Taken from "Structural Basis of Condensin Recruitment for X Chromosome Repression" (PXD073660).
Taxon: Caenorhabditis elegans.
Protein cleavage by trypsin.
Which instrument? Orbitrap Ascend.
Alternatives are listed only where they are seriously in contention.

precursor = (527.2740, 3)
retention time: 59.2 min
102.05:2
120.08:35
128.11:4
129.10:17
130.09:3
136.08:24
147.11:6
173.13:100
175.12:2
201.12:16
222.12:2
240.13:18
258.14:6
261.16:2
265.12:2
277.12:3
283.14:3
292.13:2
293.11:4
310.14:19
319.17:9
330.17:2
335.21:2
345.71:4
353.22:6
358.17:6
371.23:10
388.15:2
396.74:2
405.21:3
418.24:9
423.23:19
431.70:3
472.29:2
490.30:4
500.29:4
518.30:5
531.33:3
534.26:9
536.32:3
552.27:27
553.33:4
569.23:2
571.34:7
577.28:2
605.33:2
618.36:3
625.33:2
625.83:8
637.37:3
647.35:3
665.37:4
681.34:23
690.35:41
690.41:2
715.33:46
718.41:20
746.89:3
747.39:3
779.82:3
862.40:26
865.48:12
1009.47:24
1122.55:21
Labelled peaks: y1 147.11 | y2 310.14 | y3 423.23 | y4 552.27 | y5 715.33 | y5++ 358.17 | y6 862.40 | y6++ 431.70 | y7 1009.47 | y8 1122.55 | y9++ 625.83 | y10++ 690.35 | y11++ 746.89 | b2 201.12 | b3 330.17 | b5 571.34 | b6 718.41 | b7 865.48 | y1-H2O 129.10 | y1-NH3 130.09 | y2-H2O 292.13 | y2-NH3 293.11 | y4-H2O 534.26 | y10-H2O++ 681.34 | b5-H2O 553.33 | a2 173.13 | EK-H2O internal 240.13 | EK internal 258.14 | LF internal 261.16 | IM[+31.9898] internal 277.12 | IEK-H2O internal 353.22 | IEK internal 371.23 | EKLF internal 518.30 | KLFF internal 536.32 | YEIM[+31.9898] internal 569.23 | immonium E 102.05 | immonium F 120.08 | immonium Y 136.08 | y11++ isotope 747.39
Putative peptide: SIEKLFFYEIM[+31.9898]K
Conf.: 90%
Mods: dioxidation on M11
Elemental formula: C75H114N14O21S
Precursor error: -0.1 ppm
Matched intensity: 88%
Taxon: Caenorhabditis elegans
Neutral mass: 1578.800 Da